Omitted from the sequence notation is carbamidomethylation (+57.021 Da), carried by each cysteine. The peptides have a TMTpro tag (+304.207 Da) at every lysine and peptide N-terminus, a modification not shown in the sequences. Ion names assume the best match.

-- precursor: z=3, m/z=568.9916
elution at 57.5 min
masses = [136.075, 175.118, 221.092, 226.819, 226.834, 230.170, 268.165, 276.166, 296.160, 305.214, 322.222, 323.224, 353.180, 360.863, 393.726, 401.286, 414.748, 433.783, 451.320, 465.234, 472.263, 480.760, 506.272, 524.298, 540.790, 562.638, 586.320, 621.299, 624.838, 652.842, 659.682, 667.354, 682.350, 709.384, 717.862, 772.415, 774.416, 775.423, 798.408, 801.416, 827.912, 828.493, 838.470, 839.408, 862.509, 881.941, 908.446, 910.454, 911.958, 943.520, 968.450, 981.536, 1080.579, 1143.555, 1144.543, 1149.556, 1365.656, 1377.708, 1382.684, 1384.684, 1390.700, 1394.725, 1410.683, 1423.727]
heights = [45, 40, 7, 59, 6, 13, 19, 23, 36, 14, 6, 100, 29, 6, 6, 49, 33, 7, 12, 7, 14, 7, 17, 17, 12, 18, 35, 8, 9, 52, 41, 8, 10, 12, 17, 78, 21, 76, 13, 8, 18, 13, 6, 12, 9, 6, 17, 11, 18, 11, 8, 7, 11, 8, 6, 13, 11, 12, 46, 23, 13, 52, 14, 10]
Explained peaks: 175.118 = y1; 401.286 = y3; 839.408 = y6; 968.450 = y7; 433.783 = b2^2+; 652.842 = b5^2+; 709.384 = b6^2+; 586.320 = b4-H2O^2+; 136.075 = imm Y; 305.214 = tag ion
Peptide matches:
1) KEYCDLLR (confidence 95%)
Modifications: only the fixed ones | Elemental formula: C63[13C]14H127N15[15N]4O21S | Theoretical neutral mass: 1703.9526 Da | Intensity explained: 20% | Backbone bonds with an ion: 5 of 7 | Neutral mass: 1703.953 Da | Order not shown by the fragments: Y3-D5

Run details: The sample was digested using trypsin. MS/MS acquired on Orbitrap Fusion Lumos.